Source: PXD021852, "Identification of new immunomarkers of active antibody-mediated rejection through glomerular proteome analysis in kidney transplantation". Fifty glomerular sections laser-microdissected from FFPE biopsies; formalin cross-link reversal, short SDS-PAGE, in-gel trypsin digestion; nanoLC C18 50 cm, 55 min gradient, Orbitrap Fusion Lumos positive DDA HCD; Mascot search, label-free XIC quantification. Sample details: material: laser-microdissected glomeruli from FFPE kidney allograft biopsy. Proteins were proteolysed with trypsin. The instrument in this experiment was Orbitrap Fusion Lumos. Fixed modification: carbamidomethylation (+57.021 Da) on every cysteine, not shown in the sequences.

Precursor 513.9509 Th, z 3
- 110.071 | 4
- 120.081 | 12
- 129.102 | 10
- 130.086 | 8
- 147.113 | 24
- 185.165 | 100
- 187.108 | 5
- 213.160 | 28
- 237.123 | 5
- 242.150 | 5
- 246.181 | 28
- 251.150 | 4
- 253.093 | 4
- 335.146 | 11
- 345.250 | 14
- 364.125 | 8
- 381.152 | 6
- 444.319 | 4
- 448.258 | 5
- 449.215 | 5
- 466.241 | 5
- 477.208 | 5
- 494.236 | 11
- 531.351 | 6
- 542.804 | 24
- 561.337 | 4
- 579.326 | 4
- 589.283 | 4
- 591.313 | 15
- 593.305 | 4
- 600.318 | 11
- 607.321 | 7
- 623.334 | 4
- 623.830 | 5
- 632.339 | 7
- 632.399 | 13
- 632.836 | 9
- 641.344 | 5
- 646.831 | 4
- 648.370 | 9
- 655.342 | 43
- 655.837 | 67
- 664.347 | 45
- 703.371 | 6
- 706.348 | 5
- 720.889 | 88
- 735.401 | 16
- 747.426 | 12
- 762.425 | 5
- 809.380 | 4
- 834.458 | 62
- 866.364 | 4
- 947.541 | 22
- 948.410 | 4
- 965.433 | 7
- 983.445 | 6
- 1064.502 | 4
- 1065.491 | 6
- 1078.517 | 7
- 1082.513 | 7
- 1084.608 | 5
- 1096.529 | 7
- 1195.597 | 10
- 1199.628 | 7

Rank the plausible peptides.
- VLQS[+27.9949]HISDTSVVVK - fairly confident, 90%

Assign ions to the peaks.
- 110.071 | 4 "imm H"
- 120.081 | 12 "?"
- 129.102 | 10 "y1-H2O"
- 130.086 | 8 "y1-NH3"
- 147.113 | 24 "y1"
- 185.165 | 100 "a2"
- 187.108 | 5 "int(SV)"
- 213.160 | 28 "b2"
- 237.123 | 5 "?"
- 242.150 | 5 "int(LQ)"
- 246.181 | 28 "y2"
- 251.150 | 4 "int(HI)"
- 253.093 | 4 "int(S[+27.9949]H)"
- 335.146 | 11 "?"
- 345.250 | 14 "y3"
- 364.125 | 8 "?"
- 381.152 | 6 "int(QS[+27.9949]H)"
- 444.319 | 4 "y4"
- 448.258 | 5 "?"
- 449.215 | 5 "?"
- 466.241 | 5 "?"
- 477.208 | 5 "?"
- 494.236 | 11 "int(LQS[+27.9949]H)"
- 531.351 | 6 "y5"
- 542.804 | 24 "y10^2"
- 561.337 | 4 "?"
- 579.326 | 4 "?"
- 589.283 | 4 "?"
- 591.313 | 15 "y11-H2O^2"
- 593.305 | 4 "b5"
- 600.318 | 11 "y11^2"
- 607.321 | 7 "?"
- 623.334 | 4 "?"
- 623.830 | 5 "?"
- 632.339 | 7 "?"
- 632.399 | 13 "y6"
- 632.836 | 9 "?"
- 641.344 | 5 "?"
- 646.831 | 4 "?"
- 648.370 | 9 "?"
- 655.342 | 43 "y12-H2O^2"
- 655.837 | 67 "y12-NH3^2"
- 664.347 | 45 "y12^2"
- 703.371 | 6 "?"
- 706.348 | 5 "?"
- 720.889 | 88 "y13^2"
- 735.401 | 16 "?"
- 747.426 | 12 "y7"
- 762.425 | 5 "?"
- 809.380 | 4 "?"
- 834.458 | 62 "y8"
- 866.364 | 4 "?"
- 947.541 | 22 "y9"
- 948.410 | 4 "?"
- 965.433 | 7 "?"
- 983.445 | 6 "?"
- 1064.502 | 4 "?"
- 1065.491 | 6 "?"
- 1078.517 | 7 "b10-H2O"
- 1082.513 | 7 "?"
- 1084.608 | 5 "y10"
- 1096.529 | 7 "b10"
- 1195.597 | 10 "b11"
- 1199.628 | 7 "y11"

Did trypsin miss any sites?
Missed cleavages: none.